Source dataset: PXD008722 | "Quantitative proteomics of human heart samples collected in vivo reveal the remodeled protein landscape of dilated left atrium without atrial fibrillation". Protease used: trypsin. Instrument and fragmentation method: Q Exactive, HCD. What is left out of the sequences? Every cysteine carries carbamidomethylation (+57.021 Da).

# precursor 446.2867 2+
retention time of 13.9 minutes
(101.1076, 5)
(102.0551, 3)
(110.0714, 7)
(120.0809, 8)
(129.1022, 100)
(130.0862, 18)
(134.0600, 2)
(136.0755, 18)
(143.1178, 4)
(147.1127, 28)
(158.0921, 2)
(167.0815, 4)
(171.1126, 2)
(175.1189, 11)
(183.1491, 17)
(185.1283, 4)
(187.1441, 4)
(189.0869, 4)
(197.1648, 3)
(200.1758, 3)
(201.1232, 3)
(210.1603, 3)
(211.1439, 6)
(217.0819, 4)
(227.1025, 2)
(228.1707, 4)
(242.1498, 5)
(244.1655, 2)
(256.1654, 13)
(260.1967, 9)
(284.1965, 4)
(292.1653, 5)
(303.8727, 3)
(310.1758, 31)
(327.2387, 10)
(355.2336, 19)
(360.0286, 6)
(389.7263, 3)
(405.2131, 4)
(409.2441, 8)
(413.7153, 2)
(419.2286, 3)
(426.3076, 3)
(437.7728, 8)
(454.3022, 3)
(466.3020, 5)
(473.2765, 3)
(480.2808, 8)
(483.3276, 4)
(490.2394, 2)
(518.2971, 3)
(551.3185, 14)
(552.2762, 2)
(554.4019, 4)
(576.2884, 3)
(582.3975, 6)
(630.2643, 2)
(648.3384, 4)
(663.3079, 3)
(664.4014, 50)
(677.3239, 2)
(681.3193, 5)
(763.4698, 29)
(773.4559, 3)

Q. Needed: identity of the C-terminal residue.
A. Lysine, symbol K.

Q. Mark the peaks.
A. 101.11 -> a1, 129.10 -> y1-H2O, 130.09 -> y1-NH3, 136.08 -> imm. Y, 143.12 -> internal AV-CO, 147.11 -> y1, 171.11 -> internal AV, 185.13 -> internal LA, 200.18 -> a2, 210.16 -> b2-H2O, 211.14 -> b2-NH3, 228.17 -> b2, 242.15 -> internal AAV, 256.17 -> internal LAA, 284.20 -> internal VLA, 292.17 -> y2-H2O, 310.18 -> y2, 355.23 -> internal VLAA, 405.21 -> internal AAVY, 409.24 -> y3, 437.77 -> precursor-NH3++, 466.30 -> b5-NH3, 480.28 -> y4, 483.33 -> b5, 551.32 -> y5, 554.40 -> a6, 582.40 -> b6, 664.40 -> y6, 763.47 -> y7

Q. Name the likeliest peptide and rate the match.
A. KVLAAVYK - 99%

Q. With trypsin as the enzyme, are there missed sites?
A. The chain stayed uncut after K1, which makes 1.

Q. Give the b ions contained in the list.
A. b2, b5 and b6.

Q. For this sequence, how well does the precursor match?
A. Since the calculated m/z is 446.2867, the error works out to -0.1 ppm.

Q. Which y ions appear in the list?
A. y1, y2, y3, y4, y5, y6 and y7.